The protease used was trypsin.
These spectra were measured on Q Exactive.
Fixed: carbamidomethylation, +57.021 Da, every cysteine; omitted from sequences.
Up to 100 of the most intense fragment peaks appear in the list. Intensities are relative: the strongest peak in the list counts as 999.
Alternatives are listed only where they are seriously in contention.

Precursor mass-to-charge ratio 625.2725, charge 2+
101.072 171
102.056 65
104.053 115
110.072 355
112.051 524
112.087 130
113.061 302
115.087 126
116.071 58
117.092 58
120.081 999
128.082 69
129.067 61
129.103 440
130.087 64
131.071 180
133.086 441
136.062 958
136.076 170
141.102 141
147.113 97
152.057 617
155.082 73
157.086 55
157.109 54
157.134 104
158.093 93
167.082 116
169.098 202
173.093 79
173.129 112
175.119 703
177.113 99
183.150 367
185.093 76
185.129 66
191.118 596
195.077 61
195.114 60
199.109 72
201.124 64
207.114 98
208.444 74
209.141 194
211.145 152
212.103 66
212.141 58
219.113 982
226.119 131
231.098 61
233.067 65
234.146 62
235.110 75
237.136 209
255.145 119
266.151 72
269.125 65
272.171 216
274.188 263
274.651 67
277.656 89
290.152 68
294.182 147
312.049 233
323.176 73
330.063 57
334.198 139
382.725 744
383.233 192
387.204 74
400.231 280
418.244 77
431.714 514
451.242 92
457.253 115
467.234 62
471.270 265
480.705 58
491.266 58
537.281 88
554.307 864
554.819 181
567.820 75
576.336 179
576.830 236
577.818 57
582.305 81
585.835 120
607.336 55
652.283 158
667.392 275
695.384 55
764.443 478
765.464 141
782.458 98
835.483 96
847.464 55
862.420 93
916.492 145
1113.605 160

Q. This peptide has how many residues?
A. 11 residues.

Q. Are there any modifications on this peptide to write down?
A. Yes: phosphorylation on T6 and phosphorylation on S9.

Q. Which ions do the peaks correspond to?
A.
R-NH3 immonium	112.09
F immonium	120.08
y1-H2O	157.11
y1-NH3	158.09
y1	175.12
a2	191.12
b2	219.11
y2	274.19
b3	290.15
b4	387.20
y4-H3PO4	400.23
y8-H3PO4 2+	431.71
y9-H3PO4 2+	467.23
y5-H3PO4	471.27
y8 2+	480.71
y6-H3PO4	652.28
y8-H3PO4	862.42

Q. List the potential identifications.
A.
- FAAPLT[Phospho]AGS[Phospho]VR	0.99

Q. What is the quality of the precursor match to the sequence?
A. Referenced to the computed m/z of 625.2725, the error is 0.0 ppm.